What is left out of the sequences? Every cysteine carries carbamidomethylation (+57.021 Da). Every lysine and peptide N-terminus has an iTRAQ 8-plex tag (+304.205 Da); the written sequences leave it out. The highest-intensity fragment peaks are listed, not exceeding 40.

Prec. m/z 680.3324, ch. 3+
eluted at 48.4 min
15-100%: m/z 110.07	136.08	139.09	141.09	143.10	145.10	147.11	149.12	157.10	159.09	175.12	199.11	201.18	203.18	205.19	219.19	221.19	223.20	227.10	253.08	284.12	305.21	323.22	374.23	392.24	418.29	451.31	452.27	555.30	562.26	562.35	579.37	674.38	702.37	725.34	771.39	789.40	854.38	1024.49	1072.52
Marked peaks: [(175.12, "y1 +R"), (725.34, "y5"), (854.38, "y6 +E"), (1024.49, "y8 +GL"), (392.24, "b1 +S"), (555.30, "b2 +Y"), (702.37, "b3 +F"), (789.40, "b4 +S"), (1072.52, "b7 +PEG"), (771.39, "b4-H2O"), (674.38, "a3"), (284.12, "PEG internal"), (136.08, "Imm-Y")]
Interpretation: SYFSPEGLEYNLCR
Match confidence: 0.99
Mods: only the fixed ones
Elemental formula: C84[13C]7H135N22[15N]O28S
Theoretical neutral mass: 2037.9773 Da
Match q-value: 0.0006

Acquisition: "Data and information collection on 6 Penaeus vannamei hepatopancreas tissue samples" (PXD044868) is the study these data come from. Organism(s): Penaeus vannamei. Experimental condition: material: hepatopancreas; treatment: white spot syndrome virus infection; time: 12 h post infection. Protein cleavage by trypsin. Analysis was carried out on Q Exactive HF.